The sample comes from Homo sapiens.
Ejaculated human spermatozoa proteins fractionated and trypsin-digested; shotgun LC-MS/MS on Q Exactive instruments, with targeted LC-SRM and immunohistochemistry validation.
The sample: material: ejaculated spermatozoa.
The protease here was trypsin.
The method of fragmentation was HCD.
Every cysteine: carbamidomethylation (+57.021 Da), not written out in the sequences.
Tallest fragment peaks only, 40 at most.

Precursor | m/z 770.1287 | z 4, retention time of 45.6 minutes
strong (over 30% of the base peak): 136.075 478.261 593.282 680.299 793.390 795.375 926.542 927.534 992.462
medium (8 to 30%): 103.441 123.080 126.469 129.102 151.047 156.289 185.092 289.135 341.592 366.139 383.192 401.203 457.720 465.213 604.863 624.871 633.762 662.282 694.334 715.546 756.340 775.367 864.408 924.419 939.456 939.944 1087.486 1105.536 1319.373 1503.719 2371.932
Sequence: (ac)-ADHVQSLAQLENLCKQLYETTDTTTR
Estimated probability: 99%
Chemical formula: C129H209N37O48S
Theoretical neutral mass: 3076.4771 Da
Precursor error: +2.8 ppm
From protein: Exportin-7 (XPO7, Q9UIA9)
Location: 2-27
Precursor neutral mass: 3076.486 Da
Stretches of unproven order: A1-H3, Q5-S6, E11-Q16, T23-R26
Fragment assignments:
  136.075 immonium Y
  593.282 y5
  478.261 y4
  795.375 y7
  992.462 b9
  680.299 b6
  793.390 b7
  694.334 y6
  775.367 b7-18
  939.456 b16^2
  924.419 y8
  662.282 b6-18
  864.408 b8
  1105.536 b10
  465.213 b4
  1087.486 y9
  366.139 b3